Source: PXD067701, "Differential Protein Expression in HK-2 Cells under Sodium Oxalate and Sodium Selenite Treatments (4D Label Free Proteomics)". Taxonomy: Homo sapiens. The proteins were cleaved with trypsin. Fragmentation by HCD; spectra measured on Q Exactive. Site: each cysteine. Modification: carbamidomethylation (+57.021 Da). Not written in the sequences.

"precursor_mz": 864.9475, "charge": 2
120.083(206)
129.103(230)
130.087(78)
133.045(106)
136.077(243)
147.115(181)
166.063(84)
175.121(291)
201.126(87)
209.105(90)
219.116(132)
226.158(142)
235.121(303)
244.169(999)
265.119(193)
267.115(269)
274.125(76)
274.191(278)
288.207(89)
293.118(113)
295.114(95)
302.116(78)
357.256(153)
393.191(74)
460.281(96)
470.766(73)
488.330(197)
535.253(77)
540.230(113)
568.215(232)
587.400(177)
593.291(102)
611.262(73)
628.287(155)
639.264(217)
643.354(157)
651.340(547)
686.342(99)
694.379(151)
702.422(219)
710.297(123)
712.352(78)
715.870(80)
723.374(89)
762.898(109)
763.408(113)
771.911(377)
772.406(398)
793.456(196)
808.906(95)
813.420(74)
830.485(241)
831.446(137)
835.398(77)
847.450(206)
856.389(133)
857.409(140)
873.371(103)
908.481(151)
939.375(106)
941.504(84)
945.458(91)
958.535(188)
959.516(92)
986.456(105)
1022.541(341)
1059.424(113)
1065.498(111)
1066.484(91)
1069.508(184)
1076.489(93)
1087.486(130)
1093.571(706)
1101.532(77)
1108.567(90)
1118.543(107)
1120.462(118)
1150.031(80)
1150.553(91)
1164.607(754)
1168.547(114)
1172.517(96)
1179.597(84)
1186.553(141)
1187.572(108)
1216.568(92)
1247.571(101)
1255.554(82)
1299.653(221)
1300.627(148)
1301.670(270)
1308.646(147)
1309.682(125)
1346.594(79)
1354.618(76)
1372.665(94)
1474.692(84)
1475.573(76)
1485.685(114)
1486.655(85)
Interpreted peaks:
  147.115 y1
  244.169 y2
  357.256 y3
  1108.567 y9
  723.374 y12++
  771.911 y13++
  1059.424 b9
  1172.517 b10
  1485.685 b13
  129.103 y1-H2O
  130.087 y1-NH3
  226.158 y2-H2O
  762.898 y13-H2O++
  763.408 y13-NH3++
  1255.554 b11-H2O
  628.287 b11-H2O++
  1354.618 b12-H2O
  133.045 immonium C(cam)
  136.077 immonium Y
Interpretation: ADPHSLCYDITVIPK
Confidence: firm
Not ruled out: none close
Monoisotopic mass: 1727.8553 Da
Intensity explained: 22%
Backbone bonds with an ion: 8 of 14
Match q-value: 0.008
Precursor neutral mass: 1727.880 Da
Order taken from the database: A1-D2, H4-L6, C7-D9, T11-V12